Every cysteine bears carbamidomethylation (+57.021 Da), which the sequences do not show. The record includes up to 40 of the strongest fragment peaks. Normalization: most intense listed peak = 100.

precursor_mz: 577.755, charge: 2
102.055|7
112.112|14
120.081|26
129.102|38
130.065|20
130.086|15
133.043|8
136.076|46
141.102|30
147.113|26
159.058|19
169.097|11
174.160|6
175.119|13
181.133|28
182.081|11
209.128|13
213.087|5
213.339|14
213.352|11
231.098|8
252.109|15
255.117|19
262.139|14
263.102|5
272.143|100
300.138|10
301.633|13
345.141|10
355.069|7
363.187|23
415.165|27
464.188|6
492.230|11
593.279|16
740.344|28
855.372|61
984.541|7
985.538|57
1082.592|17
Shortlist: {"[+26.0157]-CLDFTETDK": "85%", "something else": "15%"}
Modified residues: an acetaldehyde adduct on the N-terminus | Calculated mass: 1153.4961 Da | Intensity explained: 55% | Backbone bonds with an ion: 7 of 8 | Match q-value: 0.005 | Measured neutral mass: 1153.495 Da | Stretches of unproven order: C1-L2
Fragment ions: 272.143 -> a(2), 855.372 -> y(7), 129.102 -> y(1)-H2O, 740.344 -> y(6), 415.165 -> b(3), 120.081 -> imm. F, 147.113 -> y(1), 363.187 -> y(3), 159.058 -> a(1), 593.279 -> y(5), 130.086 -> y(1)-NH3, 262.139 -> y(2), 492.230 -> y(4), 300.138 -> b(2), 133.043 -> imm. C(cam), 231.098 -> int(TE), 102.055 -> imm. E, 263.102 -> int(DF), 213.087 -> int(TE-H2O)

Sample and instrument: Sample: Xenopus laevis. The sample: material: calvaria bone (frontoparietal); time: stage NF60 (metamorphic tadpole). Protein cleavage by trypsin. Acquired on Q Exactive HF-X. Multiply charged fragments may be listed at their singly charged m/z, since the data were charge-deconvoluted.